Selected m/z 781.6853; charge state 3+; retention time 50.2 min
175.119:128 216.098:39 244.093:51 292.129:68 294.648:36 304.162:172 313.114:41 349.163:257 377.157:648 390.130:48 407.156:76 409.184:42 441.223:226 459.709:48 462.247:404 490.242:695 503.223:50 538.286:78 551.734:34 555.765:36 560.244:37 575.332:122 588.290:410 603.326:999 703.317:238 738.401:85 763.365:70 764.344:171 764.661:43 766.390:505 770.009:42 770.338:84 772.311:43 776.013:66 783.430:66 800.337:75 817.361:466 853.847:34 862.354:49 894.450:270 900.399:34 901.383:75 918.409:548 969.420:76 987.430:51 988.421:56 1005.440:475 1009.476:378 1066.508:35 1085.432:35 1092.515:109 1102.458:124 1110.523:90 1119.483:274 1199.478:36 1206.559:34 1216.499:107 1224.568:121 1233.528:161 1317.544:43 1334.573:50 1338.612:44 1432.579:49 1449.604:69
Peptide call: [Gln->pyro-Glu]-QGAHIIYQDTNNSTNDFHER
Reliability: secure
Also possible: nothing close
Chemical formula: C99H143N31O36 | Theoretical neutral mass: 2342.0312 Da | Error: +1.2 ppm | Share of listed intensity explained: 90% | Bond coverage: 16 of 19
Ion assignments: y_1 (175.119), y_2 (304.162), y_3 (441.223), y_4 (588.290), y_4^2 (294.648), y_5 (703.317), y_6 (817.361), y_6^2 (409.184), y_7 (918.409), y_7^2 (459.709), y_8 (1005.440), y_8^2 (503.223), y_9 (1119.483), y_9^2 (560.244), y_10 (1233.528), y_11 (1334.573), y_12 (1449.604), b_4 (377.157), b_5 (490.242), b_6 (603.326), b_7 (766.390), b_8 (894.450), b_9 (1009.476), b_10 (1110.523), b_10^2 (555.765), b_11 (1224.568), b_12 (1338.612), y_6-NH3 (800.337), y_7-H2O (900.399), y_7-NH3 (901.383), y_8-H2O (987.430), y_8-NH3 (988.421), y_9-NH3 (1102.458), y_9-NH3^2 (551.734), y_10-NH3 (1216.499), y_11-NH3 (1317.544), y_12-NH3 (1432.579), y_14-NH3^2 (862.354), b_10-H2O (1092.515), b_11-H2O (1206.559), a_4 (349.163), a_5 (462.247), a_6 (575.332), p-NH3^3 (776.013), TN internal (216.098), QD internal (244.093), YQ internal (292.129), YQD internal (407.156)

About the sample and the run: This one is from Segatella baroniae B14. The sample was digested using trypsin. Recorded with HCD fragmentation (instrument: Q Exactive HF).